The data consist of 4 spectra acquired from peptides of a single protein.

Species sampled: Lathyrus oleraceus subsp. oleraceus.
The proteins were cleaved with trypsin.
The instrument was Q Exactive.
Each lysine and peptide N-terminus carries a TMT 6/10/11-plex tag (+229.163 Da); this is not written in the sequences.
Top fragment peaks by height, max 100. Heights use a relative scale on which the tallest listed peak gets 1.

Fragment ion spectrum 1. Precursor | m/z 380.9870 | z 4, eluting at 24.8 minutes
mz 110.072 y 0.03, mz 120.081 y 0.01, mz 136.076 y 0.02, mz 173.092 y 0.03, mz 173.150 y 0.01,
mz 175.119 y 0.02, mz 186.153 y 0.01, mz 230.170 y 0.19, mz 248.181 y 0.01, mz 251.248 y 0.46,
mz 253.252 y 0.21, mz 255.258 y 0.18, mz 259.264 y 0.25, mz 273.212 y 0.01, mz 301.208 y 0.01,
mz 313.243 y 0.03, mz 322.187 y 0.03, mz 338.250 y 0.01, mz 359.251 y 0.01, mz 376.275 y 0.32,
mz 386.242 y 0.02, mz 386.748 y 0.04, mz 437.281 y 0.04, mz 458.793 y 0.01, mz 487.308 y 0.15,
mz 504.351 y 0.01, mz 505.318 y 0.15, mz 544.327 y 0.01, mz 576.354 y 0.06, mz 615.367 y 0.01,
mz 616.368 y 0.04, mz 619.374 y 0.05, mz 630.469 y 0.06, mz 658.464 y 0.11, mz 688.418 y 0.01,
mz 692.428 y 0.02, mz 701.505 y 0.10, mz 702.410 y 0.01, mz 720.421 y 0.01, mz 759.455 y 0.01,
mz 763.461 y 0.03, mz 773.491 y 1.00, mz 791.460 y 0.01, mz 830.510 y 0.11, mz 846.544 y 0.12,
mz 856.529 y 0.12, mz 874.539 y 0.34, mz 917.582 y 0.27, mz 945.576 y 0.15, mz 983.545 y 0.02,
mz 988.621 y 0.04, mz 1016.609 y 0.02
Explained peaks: y1 +K = 376.275 | y2 +E = 505.318 | y3 +A = 576.354 | b1 +A = 301.208 | b2 +K = 658.464 | b3 +D = 773.491 | b4 +T = 874.539 | b5 +A = 945.576 | b6 +A = 1016.609 | y1-NH3 = 359.251 | y2-H2O = 487.308 | b4-H2O = 856.529 | a1 = 273.212 | a2 = 630.469 | a4 = 846.544 | a5 = 917.582 | a6 = 988.621 | internal TA = 173.092 | whole tag = 230.170
Peptide matches:
* AKDTAAEK (high)

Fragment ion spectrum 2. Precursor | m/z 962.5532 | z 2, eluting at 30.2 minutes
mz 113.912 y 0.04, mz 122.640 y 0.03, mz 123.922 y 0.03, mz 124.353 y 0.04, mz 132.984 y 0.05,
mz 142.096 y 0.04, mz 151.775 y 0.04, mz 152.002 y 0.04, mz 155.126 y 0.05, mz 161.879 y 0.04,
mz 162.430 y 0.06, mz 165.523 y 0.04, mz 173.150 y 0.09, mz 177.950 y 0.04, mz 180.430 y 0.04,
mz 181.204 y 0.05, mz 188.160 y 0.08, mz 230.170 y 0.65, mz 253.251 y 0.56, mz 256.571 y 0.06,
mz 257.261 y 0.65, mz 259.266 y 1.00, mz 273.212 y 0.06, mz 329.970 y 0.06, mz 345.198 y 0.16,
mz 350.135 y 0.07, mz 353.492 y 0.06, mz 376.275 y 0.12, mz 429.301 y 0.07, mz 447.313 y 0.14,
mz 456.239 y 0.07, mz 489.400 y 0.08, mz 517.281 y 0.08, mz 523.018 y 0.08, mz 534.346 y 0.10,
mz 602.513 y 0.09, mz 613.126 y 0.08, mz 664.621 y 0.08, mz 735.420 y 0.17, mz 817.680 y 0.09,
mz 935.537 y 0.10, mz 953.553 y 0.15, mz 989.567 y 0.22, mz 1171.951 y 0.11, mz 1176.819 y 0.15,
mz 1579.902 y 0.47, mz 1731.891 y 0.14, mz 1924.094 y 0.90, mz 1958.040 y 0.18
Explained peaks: y1 +K = 376.275 | y2 +A = 447.313 | y3 +S = 534.346 | y5 +SN = 735.420 | y7 +TV = 935.537 | y11 = 1579.902 | b1 +D = 345.198 | b3 +AT = 517.281 | b5 +KD = 989.567 | y2-H2O = 429.301 | precursor-H2O 2+ = 953.553 | precursor = 1924.094 | whole tag = 230.170
Peptide matches:
* DATKDTVSNSAK (high)

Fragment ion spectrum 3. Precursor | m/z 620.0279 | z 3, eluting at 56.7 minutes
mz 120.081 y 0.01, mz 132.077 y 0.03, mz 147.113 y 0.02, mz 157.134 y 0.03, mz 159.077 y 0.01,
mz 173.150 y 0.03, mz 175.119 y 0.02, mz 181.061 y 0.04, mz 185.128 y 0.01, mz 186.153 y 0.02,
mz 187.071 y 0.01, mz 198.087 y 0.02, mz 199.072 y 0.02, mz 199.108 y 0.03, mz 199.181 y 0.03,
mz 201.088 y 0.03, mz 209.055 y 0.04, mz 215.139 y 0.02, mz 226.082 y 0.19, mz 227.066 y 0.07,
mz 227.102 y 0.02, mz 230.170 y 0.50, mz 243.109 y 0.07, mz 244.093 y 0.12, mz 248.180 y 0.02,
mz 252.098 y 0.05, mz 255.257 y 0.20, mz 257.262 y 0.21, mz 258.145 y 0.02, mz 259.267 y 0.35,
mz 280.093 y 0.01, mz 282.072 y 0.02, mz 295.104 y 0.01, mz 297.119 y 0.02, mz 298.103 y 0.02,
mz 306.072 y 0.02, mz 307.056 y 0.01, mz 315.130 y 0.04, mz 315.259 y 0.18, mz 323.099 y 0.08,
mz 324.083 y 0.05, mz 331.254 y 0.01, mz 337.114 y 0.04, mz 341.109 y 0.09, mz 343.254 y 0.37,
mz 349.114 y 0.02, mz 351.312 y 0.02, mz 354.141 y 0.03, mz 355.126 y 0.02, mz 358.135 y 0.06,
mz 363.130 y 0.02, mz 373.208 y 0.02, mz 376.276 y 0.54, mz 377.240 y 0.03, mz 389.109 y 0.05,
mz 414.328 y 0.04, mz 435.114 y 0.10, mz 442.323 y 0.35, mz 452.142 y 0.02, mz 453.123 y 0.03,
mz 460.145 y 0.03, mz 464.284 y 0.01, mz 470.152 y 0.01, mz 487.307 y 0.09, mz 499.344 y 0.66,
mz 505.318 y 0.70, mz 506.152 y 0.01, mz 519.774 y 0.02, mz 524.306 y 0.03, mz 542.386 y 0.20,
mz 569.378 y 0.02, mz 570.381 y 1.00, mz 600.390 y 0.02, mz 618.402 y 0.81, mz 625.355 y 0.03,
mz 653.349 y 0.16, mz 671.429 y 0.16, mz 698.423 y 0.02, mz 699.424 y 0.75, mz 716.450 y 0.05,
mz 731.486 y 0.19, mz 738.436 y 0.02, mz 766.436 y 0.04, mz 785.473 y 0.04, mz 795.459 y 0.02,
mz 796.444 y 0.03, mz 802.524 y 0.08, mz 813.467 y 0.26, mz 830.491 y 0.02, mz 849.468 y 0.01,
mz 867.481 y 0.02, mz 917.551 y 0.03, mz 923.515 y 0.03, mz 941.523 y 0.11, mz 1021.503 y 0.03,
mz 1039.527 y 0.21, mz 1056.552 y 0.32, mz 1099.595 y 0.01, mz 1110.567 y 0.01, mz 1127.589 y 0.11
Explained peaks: y1 +K = 376.276 | y2 +E = 505.318 | y3 +L = 618.402 | y4 +I = 731.486 | y5 +A = 802.524 | y6 +D = 917.551 | b1 +I = 343.254 | b2 +V = 442.323 | b3 +G = 499.344 | b4 +A = 570.381 | b5 +E = 699.424 | b6 +N = 813.467 | b7 +Q = 941.523 | b8 +D = 1056.552 | b9 +A = 1127.589 | y2-H2O = 487.307 | y3-H2O = 600.390 | b6-H2O = 795.459 | b6-NH3 = 796.444 | b7-H2O = 923.515 | b8-NH3 = 1039.527 | b9-NH3 = 1110.567 | a1 = 315.259 | a2 = 414.328 | a4 = 542.386 | a5 = 671.429 | a6 = 785.473 | a9 = 1099.595 | internal AI-CO = 157.134 | internal DA-CO = 159.077 | internal AI = 185.128 | internal DA = 187.071 | internal AE = 201.088 | internal EN-H2O = 226.082 | internal NQ = 243.109 | internal EN = 244.093 | internal AEN-H2O = 297.119 | internal AEN = 315.130 | internal NQD = 358.135 | whole tag = 230.170
Peptide matches:
* IVGAENQDAILEK (high)

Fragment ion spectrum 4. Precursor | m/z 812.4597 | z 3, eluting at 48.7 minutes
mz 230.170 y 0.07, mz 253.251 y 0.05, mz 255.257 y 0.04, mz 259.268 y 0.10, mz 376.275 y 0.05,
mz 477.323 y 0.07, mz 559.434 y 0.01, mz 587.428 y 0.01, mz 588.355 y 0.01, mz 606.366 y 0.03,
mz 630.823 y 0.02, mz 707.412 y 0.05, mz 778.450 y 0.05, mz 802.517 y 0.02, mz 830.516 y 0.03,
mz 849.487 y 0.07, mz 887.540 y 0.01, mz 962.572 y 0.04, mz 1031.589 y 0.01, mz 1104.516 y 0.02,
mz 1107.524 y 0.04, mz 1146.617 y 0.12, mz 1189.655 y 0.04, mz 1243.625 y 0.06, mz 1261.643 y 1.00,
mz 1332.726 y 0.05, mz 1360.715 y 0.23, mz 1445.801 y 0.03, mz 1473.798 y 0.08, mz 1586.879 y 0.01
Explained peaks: y1 +K = 376.275 | y2 +T = 477.323 | y3 +E = 606.366 | y4 +T = 707.412 | y5 +A = 778.450 | y6 +A = 849.487 | y7 +I = 962.572 | b1 +K = 587.428 | b3 +NE = 830.516 | b4 +G = 887.540 | b6 +GS = 1031.589 | b7 +D = 1146.617 | b8 +D = 1261.643 | b9 +V = 1360.715 | b10 +I = 1473.798 | b11 +I = 1586.879 | y3-H2O = 588.355 | b8-H2O = 1243.625 | a1 = 559.434 | a3 = 802.517 | a10 = 1445.801 | whole tag = 230.170
Peptide matches:
* KNEGGSDDVIIAATETK (high)

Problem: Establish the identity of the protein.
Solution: Seed biotin-containing protein SBP65 (KIW84_057599, A0A9D4X1H4, Pisum sativum).

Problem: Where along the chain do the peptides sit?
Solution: IVGAENQDAILEK (167-179), DATKDTVSNSAK (223-234), AKDTAAEK (243-250), KNEGGSDDVIIAATETK (568-584).

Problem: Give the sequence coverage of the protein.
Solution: 50 of 584 residues; coverage 9%.